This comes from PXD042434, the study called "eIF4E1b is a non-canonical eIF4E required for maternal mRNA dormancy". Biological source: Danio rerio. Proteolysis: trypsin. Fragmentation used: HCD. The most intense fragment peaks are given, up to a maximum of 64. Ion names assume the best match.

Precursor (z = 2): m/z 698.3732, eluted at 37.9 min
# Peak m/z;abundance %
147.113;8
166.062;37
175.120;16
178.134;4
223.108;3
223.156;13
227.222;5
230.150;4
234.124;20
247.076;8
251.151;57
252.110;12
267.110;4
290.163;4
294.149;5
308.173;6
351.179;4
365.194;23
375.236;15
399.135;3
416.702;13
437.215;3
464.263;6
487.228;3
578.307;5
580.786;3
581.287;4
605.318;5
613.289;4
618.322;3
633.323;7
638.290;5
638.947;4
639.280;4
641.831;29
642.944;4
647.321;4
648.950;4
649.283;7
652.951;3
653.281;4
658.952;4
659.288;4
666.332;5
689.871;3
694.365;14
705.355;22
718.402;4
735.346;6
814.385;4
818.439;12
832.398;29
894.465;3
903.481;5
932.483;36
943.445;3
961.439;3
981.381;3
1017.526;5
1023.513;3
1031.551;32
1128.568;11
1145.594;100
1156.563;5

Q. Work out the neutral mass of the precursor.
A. Taking the proton mass 1.00728 off the m/z and then multiplying by 2 gives 1394.732 Da.

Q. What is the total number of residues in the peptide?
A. It has 12 residues.

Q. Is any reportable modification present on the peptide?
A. No, nothing to report.

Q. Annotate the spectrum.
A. 175.12 -> y(1) | 375.24 -> y(3) | 618.32 -> y(5) | 705.36 -> y(6) | 818.44 -> y(7) | 932.48 -> y(8) | 1031.55 -> y(9) | 1145.59 -> y(10) | 641.83 -> y(11)++ | 251.15 -> b(2) | 365.19 -> b(3) | 464.26 -> b(4) | 578.31 -> b(5) | 1128.57 -> y(10)-NH3 | 633.32 -> y(11)-NH3++ | 223.16 -> a(2) | 252.11 -> internal HN | 351.18 -> internal HNV

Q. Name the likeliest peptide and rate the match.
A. IHNVNISQDSIR (firm, 99%)

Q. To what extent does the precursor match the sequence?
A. A theoretical m/z of 698.3706 puts the error at +3.7 ppm.

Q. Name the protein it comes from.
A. Unconventional myosin-Ic (myo1c, A5PF48), residues 978 to 989; it is shared, with other genes numbering 1.

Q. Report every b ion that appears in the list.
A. b2, b3, b4 and b5.

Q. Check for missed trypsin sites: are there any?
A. No missed sites.